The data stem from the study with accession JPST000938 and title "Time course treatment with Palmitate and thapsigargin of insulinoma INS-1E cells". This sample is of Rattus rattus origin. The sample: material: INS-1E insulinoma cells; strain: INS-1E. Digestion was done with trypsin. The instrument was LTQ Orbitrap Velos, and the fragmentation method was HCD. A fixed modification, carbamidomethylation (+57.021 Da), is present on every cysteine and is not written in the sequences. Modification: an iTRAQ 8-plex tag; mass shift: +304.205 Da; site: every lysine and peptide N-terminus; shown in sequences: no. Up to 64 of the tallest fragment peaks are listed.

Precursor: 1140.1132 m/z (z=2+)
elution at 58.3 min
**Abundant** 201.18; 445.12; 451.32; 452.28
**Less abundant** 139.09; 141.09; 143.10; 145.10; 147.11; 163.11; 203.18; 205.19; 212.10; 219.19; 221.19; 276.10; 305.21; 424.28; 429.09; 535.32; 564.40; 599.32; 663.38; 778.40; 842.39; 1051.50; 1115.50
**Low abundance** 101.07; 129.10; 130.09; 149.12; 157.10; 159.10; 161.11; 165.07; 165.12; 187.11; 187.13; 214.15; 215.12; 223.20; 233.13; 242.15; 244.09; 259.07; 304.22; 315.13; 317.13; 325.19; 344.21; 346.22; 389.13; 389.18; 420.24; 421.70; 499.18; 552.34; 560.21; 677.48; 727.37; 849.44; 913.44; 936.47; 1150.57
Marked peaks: 101.07 imm(Q), 305.21 tag ion, 315.13 internal-QDA, 389.13 internal-DASD, 389.18 internal-M[Oxidation]QL, 424.28 a1, 451.32 y1, 452.28 b1, 535.32 b2-CH4SO, 564.40 y2, 599.32 b2, 663.38 b3-CH4SO, 677.48 y3, 727.37 b3, 778.40 b4-CH4SO, 842.39 b4, 849.44 b5-CH4SO, 913.44 b5, 936.47 b6-CH4SO, 1051.50 b7-CH4SO, 1115.50 b7, 1150.57 b8-CH4SO
Peptide call: FM[Oxidation]QDASDVM[Oxidation]QLLLK 0.99
Theoretical neutral mass: 2278.2163 Da | Error: -1.9 ppm | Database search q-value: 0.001 | Order not shown by the fragments: S6-D7, V8-L11